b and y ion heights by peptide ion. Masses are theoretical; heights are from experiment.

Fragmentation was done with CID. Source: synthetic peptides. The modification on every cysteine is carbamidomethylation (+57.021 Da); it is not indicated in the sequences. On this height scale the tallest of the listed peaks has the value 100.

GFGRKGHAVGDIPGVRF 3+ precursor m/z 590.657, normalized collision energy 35
166.09,1 <y1>
205.10,1 <b2>
211.13,1 <y3²⁺>
262.12,1 <b3>
288.17,7 <y5²⁺>
302.17,1 <b6²⁺>
322.19,2 <y2>
344.71,2 <y6²⁺>
370.70,14 <b7²⁺>
402.22,3 <y7²⁺>
406.22,31 <b8²⁺>
418.22,5 <b4>
421.26,3 <y3>
430.73,2 <y8²⁺>
455.75,42 <b9²⁺>
478.28,8 <y4>
480.27,3 <y9²⁺>
484.26,14 <b10²⁺>
515.79,6 <y10²⁺>
541.78,81 <b11²⁺>
546.31,10 <b5>
575.33,100 <y5>
584.32,15 <y11²⁺>
598.32,12 <b12²⁺>
603.34,3 <b6>
612.83,4 <y12²⁺>
646.85,5 <b13²⁺>
675.36,13 <b14²⁺>
688.41,48 <y6>
724.89,4 <b15²⁺>
740.40,10 <b7>
783.44,12 <y15²⁺>
802.94,26 <b16²⁺>
803.44,30 <y7>
811.43,8 <b8>
856.97,1 <y16²⁺>
860.46,42 <y8>
910.50,2 <b9>
959.53,16 <y9>
967.52,1 <b10>
1030.57,6 <y10>
1082.55,2 <b11>
1195.63,1 <b12>

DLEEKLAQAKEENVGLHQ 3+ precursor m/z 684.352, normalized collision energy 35
199.11,1 <y3²⁺>
229.12,15 <b2>
277.16,1 <y5²⁺>
284.14,29 <y2>
308.15,6 <b5²⁺>
358.16,13 <b3>
364.69,1 <b6²⁺>
397.22,4 <y3>
400.21,2 <b7²⁺>
454.24,46 <y4>
463.22,2 <y8²⁺>
464.24,2 <b8²⁺>
487.20,19 <b4>
527.27,20 <y9²⁺>
553.31,29 <y5>
562.79,26 <y10²⁺>
563.81,2 <b10²⁺>
615.30,15 <b5>
626.82,99 <y11²⁺>
628.33,31 <b11²⁺>
662.34,60 <y12²⁺>
667.35,40 <y6>
692.85,5 <b12²⁺>
718.88,66 <y13²⁺>
728.38,29 <b6>
749.87,18 <b13²⁺>
782.93,58 <y14²⁺>
796.39,31 <y7>
799.41,53 <b14²⁺>
799.42,53 <b7>
827.92,21 <b15²⁺>
847.45,83 <y15²⁺>
884.46,94 <b16²⁺>
911.97,100 <y16²⁺>
925.44,65 <y8>
927.48,39 <b8>
952.99,95 <b17²⁺>
968.51,1 <y17²⁺>
998.52,43 <b9>
1053.53,8 <y9>
1124.57,7 <y10>
1126.61,10 <b10>
1255.65,2 <b11>
1323.67,1 <y12>
1384.70,1 <b12>
1564.84,1 <y14>
1767.91,1 <b16>

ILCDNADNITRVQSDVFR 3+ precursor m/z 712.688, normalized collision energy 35
211.13,1 <y3²⁺>
227.18,2 <b2>
268.64,1 <y4²⁺>
312.16,1 <y5²⁺>
322.19,1 <y2>
376.19,1 <y6²⁺>
387.21,3 <b3>
421.26,2 <y3>
425.72,1 <y7²⁺>
502.23,1 <b4>
503.78,4 <y8²⁺>
536.28,1 <y4>
554.30,3 <y9²⁺>
610.84,2 <y10²⁺>
616.28,1 <b5>
623.31,4 <y5>
643.81,2 <b11²⁺>
667.86,7 <y11²⁺>
687.31,1 <b6>
725.38,4 <y12²⁺>
751.37,3 <y6>
757.38,1 <b13²⁺>
760.89,7 <y13²⁺>
800.89,1 <b14²⁺>
802.34,1 <b7>
817.92,6 <y14²⁺>
850.44,2 <y7>
858.40,1 <b15²⁺>
875.43,27 <y15²⁺>
916.38,1 <b8>
955.44,100 <y16²⁺>
981.47,1 <b17²⁺>
1006.54,1 <y8>
1011.99,8 <y17²⁺>
1029.47,1 <b9>
1107.59,1 <y9>
1130.51,1 <b10>
1220.67,1 <y10>
1286.62,1 <b11>
1334.72,1 <y11>
1385.68,1 <b12>

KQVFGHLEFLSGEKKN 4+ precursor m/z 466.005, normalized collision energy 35
129.08,1 <b2²⁺>
130.42,1 <y3³⁺>
133.06,1 <y1>
173.44,1 <y4³⁺>
192.44,1 <y5³⁺>
195.13,4 <y3²⁺>
221.45,1 <y6³⁺>
233.13,4 <b6³⁺>
252.15,1 <b4²⁺>
257.16,3 <b2>
259.15,1 <y7³⁺>
261.16,6 <y2>
270.83,1 <b7³⁺>
288.16,6 <y5²⁺>
308.17,1 <y8³⁺>
331.68,20 <y6²⁺>
349.19,24 <b6²⁺>
351.19,1 <y9³⁺>
356.23,3 <b3>
388.88,10 <y10³⁺>
389.25,12 <y3>
400.56,3 <b10³⁺>
405.73,9 <b7²⁺>
429.57,9 <b11³⁺>
434.57,11 <y11³⁺>
453.57,67 <y12³⁺>
470.26,7 <b8²⁺>
503.30,24 <b4>
518.29,36 <y4>
526.27,45 <y9²⁺>
535.62,100 <y14³⁺>
543.79,45 <b9²⁺>
560.32,12 <b5>
575.31,31 <y5>
578.31,31 <y15³⁺>
582.82,99 <y10²⁺>
600.33,37 <b10²⁺>
643.85,5 <b11²⁺>
651.35,4 <y11²⁺>
662.35,36 <y6>
672.36,4 <b12²⁺>
679.86,10 <y12²⁺>
697.38,12 <b6>
736.88,13 <b13²⁺>
753.39,32 <y13²⁺>
775.43,4 <y7>
800.93,4 <b14²⁺>
802.93,4 <y14²⁺>
810.46,5 <b7>
922.50,4 <y8>
939.50,2 <b8>
1051.54,1 <y9>
1086.57,1 <b9>
1164.63,1 <y10>
1199.66,1 <b10>
1343.71,1 <b12>
1472.75,1 <b13>

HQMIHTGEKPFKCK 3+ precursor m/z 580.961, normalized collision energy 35
199.09,6 <b3²⁺>
218.12,2 <y3²⁺>
266.12,22 <b2>
291.66,1 <y4²⁺>
307.14,24 <y2>
324.16,13 <b5²⁺>
340.18,7 <y5²⁺>
397.17,17 <b3>
403.19,36 <b7²⁺>
404.23,14 <y6²⁺>
435.24,17 <y3>
497.26,23 <y8²⁺>
510.25,39 <b4>
531.76,92 <b9²⁺>
547.79,43 <y9²⁺>
616.32,9 <y10²⁺>
647.31,19 <b5>
672.86,15 <y11²⁺>
679.36,55 <y5>
717.87,36 <b12²⁺>
738.38,100 <y12²⁺>
748.36,11 <b6>
802.41,79 <y13²⁺>
805.38,10 <b7>
807.45,67 <y6>
934.42,20 <b8>
936.50,4 <y7>
993.52,10 <y8>
1062.51,6 <b9>
1094.57,5 <y9>
1231.63,2 <y10>
1306.64,1 <b11>
1344.71,1 <y11>

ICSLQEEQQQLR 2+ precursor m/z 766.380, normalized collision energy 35
274.12,27 <b2>
288.20,30 <y2>
361.15,14 <b3>
401.21,1 <y6²⁺>
416.26,37 <y3>
474.24,11 <b4>
529.76,8 <y8²⁺>
544.32,45 <y4>
586.31,9 <y9²⁺>
602.30,35 <b5>
629.82,13 <y10²⁺>
672.38,55 <y5>
709.84,42 <y11²⁺>
731.34,28 <b6>
801.42,66 <y6>
860.38,22 <b7>
930.46,100 <y7>
988.44,28 <b8>
1058.52,78 <y8>
1116.50,25 <b9>
1171.61,26 <y9>
1244.56,30 <b10>
1258.64,94 <y10>
1357.64,29 <b11>
1418.67,1 <y11>

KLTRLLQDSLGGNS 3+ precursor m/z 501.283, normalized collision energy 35
172.12,1 <b3²⁺>
220.09,1 <y2>
242.19,3 <b2>
250.17,1 <b4²⁺>
277.11,1 <y3>
306.71,1 <b5²⁺>
334.14,2 <y4>
343.23,1 <b3>
363.26,1 <b6²⁺>
427.28,4 <b7²⁺>
447.22,3 <y5>
484.80,8 <b8²⁺>
499.34,1 <b4>
528.31,5 <b9²⁺>
534.25,1 <y6>
580.31,1 <y11²⁺>
584.86,25 <b10²⁺>
612.42,1 <b5>
613.37,33 <b11²⁺>
641.88,42 <b12²⁺>
649.28,1 <y7>
687.37,4 <y13²⁺>
698.90,100 <b13²⁺>
725.50,1 <b6>
777.34,1 <y8>
853.56,1 <b7>
890.42,1 <y9>
968.59,1 <b8>
1055.62,1 <b9>

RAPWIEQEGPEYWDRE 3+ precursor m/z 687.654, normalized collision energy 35
210.10,1 <y3²⁺>
228.15,2 <b2>
256.14,1 <b4²⁺>
303.14,1 <y4²⁺>
304.16,9 <y2>
312.68,2 <b5²⁺>
325.20,1 <b3>
377.21,12 <b6²⁺>
384.67,8 <y5²⁺>
419.19,30 <y3>
441.24,7 <b7²⁺>
449.19,3 <y6²⁺>
497.72,100 <y7²⁺>
505.76,47 <b8²⁺>
511.28,13 <b4>
526.23,86 <y8²⁺>
534.27,78 <b9²⁺>
582.79,5 <b10²⁺>
590.75,12 <y9²⁺>
605.27,56 <y4>
624.36,36 <b5>
647.31,49 <b11²⁺>
654.78,30 <y10²⁺>
719.30,19 <y11²⁺>
728.85,83 <b12²⁺>
753.40,22 <b6>
768.33,37 <y5>
775.84,7 <y12²⁺>
821.89,55 <b13²⁺>
879.40,26 <b14²⁺>
881.46,18 <b7>
897.37,7 <y6>
917.41,14 <y14²⁺>
952.93,1 <y15²⁺>
957.45,53 <b15²⁺>
994.43,43 <y7>
1010.51,33 <b8>
1051.45,49 <y8>
1067.53,34 <b9>
1164.58,1 <b10>
1180.49,10 <y9>
1293.62,2 <b11>
1308.55,4 <y10>
1437.59,2 <y11>
1456.69,1 <b12>